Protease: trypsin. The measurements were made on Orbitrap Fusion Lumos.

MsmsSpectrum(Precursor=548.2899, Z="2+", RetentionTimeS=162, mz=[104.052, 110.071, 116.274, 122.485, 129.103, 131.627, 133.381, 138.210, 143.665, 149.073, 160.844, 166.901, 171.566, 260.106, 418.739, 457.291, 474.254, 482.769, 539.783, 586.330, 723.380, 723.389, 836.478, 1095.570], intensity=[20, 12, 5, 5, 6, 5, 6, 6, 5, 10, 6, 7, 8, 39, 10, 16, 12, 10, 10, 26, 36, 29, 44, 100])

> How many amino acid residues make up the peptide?
9 residues in total.

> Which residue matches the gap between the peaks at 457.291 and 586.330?
The peaks are 129.039 apart, matching glutamate (E) with residue mass 129.043.

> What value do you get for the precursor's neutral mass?
First m/z − 1.00728, then × 2: 1094.565 Da.

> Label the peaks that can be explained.
1095.570 prec, 836.478 y7, 260.106 b2, 723.389 y6, 586.330 y5, 104.052 M immonium, 457.291 y4, 110.071 H immonium, 474.254 y8-NH3^2, 482.769 y8^2, 418.739 y7^2, 129.103 y1-H2O

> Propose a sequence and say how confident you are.
MQLHEGRPK (prob. 99%)

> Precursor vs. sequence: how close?
Since the calculated m/z is 548.2900, the error works out to -0.2 ppm.